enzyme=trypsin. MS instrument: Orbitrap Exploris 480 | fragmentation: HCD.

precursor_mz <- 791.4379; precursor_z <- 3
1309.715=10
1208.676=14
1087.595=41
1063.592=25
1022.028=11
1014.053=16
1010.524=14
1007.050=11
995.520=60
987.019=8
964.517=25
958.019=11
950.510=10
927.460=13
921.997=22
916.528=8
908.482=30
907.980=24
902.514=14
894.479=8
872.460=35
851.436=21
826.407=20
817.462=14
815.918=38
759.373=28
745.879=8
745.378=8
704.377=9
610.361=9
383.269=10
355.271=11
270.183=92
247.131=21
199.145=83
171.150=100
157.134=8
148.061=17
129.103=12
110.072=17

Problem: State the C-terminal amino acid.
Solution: It is glutamate (E).

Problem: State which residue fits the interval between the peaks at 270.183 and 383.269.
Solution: The two peaks differ by 113.086; this matches leucine or isoleucine (L/I), residue mass 113.084.

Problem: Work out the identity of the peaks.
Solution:
| m/z | ion |
|---|---|
| 171.150 | a2 |
| 270.183 | b3 |
| 199.145 | b2 |
| 995.520 | y17²⁺ |
| 1087.595 | y19²⁺ |
| 1063.592 | y9 |
| 247.131 | y2 |
| 110.072 | imm(H) |
| 148.061 | y1 |
| 817.462 | b15²⁺ |
| 1208.676 | b11 |
| 1007.050 | b18²⁺ |
| 355.271 | a4 |
| 1309.715 | b12 |
| 383.269 | b4 |
| 950.510 | b17²⁺ |
| 704.377 | int. PVQEHL |
| 610.361 | y5 |
| 987.019 | y17-NH3²⁺ |

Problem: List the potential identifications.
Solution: {"VVALPTRDQIDTPVQEHLIVE": "confident"}

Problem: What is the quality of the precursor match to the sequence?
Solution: Calculated m/z 791.4322 implies an error of +7.2 ppm.